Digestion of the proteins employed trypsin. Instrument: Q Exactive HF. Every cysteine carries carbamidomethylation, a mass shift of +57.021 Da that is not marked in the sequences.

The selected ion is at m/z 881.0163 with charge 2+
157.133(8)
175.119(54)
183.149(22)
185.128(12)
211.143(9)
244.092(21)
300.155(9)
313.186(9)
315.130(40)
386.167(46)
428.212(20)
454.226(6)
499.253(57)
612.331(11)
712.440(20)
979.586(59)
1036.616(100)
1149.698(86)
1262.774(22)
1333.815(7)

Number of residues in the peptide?
It contains 17 residues.

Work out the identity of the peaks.
175.119: y1 +R | 712.440: y6 | 979.586: y9 +PGL | 1036.616: y10 +G | 1149.698: y11 +I | 1262.774: y12 +I | 1333.815: y13 +A | 185.128: b2 +IA | 300.155: b3 +D | 428.212: b4 +Q | 499.253: b5 +A | 612.331: b6 +I | 157.133: a2 | 183.149: int. LP-28 | 211.143: int. LP | 244.092: int. DQ | 313.186: int. QAI | 315.130: int. ADQ | 386.167: int. ADQA

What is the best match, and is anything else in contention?
1. IADQAIIGPGLPLLVDR [near certain]

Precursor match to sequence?
Taking 881.0171 as the calculated m/z, the error equals -0.9 ppm.

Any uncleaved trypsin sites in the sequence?
Zero missed sites.

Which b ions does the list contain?
b2, b3, b4, b5 and b6.